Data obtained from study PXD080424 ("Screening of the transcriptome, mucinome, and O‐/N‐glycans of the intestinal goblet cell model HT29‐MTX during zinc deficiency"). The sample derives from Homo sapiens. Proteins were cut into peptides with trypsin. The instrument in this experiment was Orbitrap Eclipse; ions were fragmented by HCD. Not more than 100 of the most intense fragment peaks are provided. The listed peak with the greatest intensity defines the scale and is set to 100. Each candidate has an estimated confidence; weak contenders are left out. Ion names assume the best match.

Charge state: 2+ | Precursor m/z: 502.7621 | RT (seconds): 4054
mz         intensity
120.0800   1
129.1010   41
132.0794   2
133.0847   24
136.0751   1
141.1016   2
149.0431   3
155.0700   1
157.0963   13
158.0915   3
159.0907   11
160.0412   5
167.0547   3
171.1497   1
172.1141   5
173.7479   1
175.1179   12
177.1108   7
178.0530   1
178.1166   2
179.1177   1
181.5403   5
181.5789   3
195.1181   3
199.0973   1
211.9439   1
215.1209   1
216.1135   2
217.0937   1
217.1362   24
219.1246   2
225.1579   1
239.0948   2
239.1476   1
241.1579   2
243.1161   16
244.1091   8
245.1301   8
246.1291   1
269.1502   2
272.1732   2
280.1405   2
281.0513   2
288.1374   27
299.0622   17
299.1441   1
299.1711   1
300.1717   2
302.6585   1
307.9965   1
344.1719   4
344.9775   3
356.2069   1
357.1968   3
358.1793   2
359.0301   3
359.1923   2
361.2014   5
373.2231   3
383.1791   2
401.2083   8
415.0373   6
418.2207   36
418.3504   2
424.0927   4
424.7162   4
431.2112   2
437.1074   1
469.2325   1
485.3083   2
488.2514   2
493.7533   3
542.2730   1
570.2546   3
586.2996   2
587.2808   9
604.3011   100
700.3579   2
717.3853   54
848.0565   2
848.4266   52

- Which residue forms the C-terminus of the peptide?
  The residue is arginine (R).

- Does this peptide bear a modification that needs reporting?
  None to report.

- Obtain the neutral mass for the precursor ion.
  1003.510 Da, obtained as 2 × (m/z − 1.00728).

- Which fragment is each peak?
  604.3011 y4, 717.3853 y5, 848.4266 y6, 129.1010 a2, 418.2207 y3, 288.1374 b3, 217.1362 internal ML-CO, 157.0963 b2, 175.1179 y1, 159.0907 imm. W, 587.2808 y4-NH3, 244.1091 internal WG, 245.1301 internal ML, 361.2014 y2, 344.1719 y2-NH3, 424.7162 y6++, 158.0915 y1-NH3, 493.7533 precursor-H2O++, 216.1135 internal WG-CO, 300.1717 internal LW, 700.3579 y5-NH3, 431.2112 internal MLW, 359.1923 y5++, 302.6585 y4++

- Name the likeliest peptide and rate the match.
  GVMLWGWR 99%

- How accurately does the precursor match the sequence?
  With a calculated m/z of 502.7604, the error comes to +3.4 ppm.

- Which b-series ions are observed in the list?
  b2 and b3.

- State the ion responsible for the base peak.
  Peak at m/z 604.3011, assigned y4: the last 4 residues (WGWR), charge 1+.

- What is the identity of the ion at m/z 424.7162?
  Ion y6++ is the peak at m/z 424.7162: the last 6 residues (MLWGWR), charge 2+.